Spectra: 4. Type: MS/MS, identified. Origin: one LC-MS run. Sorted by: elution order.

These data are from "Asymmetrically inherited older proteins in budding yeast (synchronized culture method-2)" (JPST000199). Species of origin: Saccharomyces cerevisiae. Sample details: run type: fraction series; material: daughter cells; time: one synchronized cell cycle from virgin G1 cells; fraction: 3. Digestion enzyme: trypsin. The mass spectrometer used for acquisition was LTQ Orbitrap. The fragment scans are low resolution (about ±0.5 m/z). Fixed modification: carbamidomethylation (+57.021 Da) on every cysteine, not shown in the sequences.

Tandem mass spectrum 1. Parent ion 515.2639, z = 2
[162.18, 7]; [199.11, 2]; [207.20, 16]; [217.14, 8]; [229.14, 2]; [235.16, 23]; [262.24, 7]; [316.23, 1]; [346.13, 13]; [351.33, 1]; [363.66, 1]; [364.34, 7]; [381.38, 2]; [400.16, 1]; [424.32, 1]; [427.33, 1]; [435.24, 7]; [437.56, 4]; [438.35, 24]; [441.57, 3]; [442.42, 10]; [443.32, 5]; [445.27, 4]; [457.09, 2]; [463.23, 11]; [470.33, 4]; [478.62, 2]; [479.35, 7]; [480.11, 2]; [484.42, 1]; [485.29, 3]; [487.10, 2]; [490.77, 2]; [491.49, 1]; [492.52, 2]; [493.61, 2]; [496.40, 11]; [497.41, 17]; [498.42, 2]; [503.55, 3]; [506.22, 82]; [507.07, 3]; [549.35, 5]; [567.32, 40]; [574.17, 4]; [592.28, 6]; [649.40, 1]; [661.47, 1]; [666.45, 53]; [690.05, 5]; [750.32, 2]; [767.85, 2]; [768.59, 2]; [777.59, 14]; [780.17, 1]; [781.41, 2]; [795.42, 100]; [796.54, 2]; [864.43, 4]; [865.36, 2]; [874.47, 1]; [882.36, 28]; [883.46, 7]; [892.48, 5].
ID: FSEVEGLDK[+6.0201]
Est. probability: 0.99
Fragment matches:
y4: 438.35
y5: 567.32
y6: 666.45
y7: 795.42
y8: 882.36
b2: 235.16
b4: 463.23
b5: 592.28
y5-H2O: 549.35
y8-H2O: 864.43
b2-H2O: 217.14
b3-H2O: 346.13
b4-H2O: 445.27
a2: 207.20
a4: 435.24
precursor-H2O 2+: 506.22
y7 iso1: 796.54
y8-H2O iso1: 865.36
y8 iso1: 883.46

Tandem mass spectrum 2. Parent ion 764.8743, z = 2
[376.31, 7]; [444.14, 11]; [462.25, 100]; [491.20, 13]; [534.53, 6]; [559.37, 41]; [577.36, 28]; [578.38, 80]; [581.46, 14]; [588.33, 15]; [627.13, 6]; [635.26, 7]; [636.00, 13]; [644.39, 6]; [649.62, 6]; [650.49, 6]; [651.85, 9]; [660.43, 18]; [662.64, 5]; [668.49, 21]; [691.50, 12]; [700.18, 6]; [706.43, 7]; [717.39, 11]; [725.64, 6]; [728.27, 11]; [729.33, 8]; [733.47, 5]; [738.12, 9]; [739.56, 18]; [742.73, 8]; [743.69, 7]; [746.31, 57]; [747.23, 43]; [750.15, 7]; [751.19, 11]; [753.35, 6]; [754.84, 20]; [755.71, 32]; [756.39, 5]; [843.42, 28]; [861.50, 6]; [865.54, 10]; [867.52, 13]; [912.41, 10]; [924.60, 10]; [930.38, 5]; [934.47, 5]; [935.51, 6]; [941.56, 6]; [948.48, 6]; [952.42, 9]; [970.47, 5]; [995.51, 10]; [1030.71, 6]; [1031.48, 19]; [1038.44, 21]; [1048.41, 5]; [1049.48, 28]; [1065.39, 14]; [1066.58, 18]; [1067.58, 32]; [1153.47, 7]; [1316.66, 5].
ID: EEFQQQASLPSMK[+6.0201]
Est. probability: 0.99
Fragment matches:
y5: 581.46
y6: 668.49
y7: 739.56
y8: 867.52
y9: 995.51
y11 2+: 636.00
b7: 861.50
b8: 948.48
y6-H2O: 650.49
b5-H2O: 644.39
b7-H2O: 843.42
b8-H2O: 930.38
precursor-H2O 2+: 755.71

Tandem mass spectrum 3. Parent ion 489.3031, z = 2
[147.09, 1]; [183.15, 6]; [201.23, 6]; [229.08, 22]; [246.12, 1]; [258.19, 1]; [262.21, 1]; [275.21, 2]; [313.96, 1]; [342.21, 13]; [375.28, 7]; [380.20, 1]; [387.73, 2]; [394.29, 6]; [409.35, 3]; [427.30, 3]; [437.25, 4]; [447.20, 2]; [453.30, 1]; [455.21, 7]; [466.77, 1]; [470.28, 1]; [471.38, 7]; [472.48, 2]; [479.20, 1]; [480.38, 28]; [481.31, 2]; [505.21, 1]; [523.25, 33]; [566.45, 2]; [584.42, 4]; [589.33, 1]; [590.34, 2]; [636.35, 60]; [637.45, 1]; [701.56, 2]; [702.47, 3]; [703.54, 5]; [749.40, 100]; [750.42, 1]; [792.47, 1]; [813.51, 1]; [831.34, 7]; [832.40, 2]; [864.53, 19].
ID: IDIIELQK[+6.0201]
Est. probability: 0.99
Fragment matches:
y3: 394.29
y4: 523.25
y5: 636.35
y6: 749.40
y6 2+: 375.28
y7: 864.53
b2: 229.08
b3: 342.21
b4: 455.21
b5: 584.42
b4-H2O: 437.25
a2: 201.23
a4: 427.30
precursor-H2O 2+: 480.38
y5 iso1: 637.45
y6 iso1: 750.42

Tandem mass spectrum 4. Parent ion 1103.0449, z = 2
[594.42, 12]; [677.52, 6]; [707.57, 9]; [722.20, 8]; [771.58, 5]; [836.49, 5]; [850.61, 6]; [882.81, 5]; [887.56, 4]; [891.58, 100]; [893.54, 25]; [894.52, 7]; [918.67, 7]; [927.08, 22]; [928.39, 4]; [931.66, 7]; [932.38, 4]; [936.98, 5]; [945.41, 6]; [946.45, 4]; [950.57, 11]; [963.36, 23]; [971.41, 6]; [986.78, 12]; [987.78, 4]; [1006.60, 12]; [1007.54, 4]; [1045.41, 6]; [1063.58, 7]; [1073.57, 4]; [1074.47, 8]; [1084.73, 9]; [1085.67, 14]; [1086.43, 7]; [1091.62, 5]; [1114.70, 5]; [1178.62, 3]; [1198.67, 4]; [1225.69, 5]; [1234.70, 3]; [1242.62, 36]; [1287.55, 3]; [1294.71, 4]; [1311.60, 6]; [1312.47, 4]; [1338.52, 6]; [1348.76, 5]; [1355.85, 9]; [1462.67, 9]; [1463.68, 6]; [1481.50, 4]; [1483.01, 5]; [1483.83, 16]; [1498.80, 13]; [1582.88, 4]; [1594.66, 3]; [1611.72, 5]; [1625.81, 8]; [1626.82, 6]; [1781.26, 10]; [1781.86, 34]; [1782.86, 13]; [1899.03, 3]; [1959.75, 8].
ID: CFDEAVQIQPVFNELYAR[+6.0201]
Est. probability: 0.90
Fragment matches:
y9: 1114.70
y10: 1242.62
y11: 1355.85
y12: 1483.83
y13: 1582.88
y15: 1782.86
b6: 722.20
b8: 963.36
b11: 1287.55
b8-H2O: 945.41
b9-H2O: 1073.57
b9-NH3: 1074.47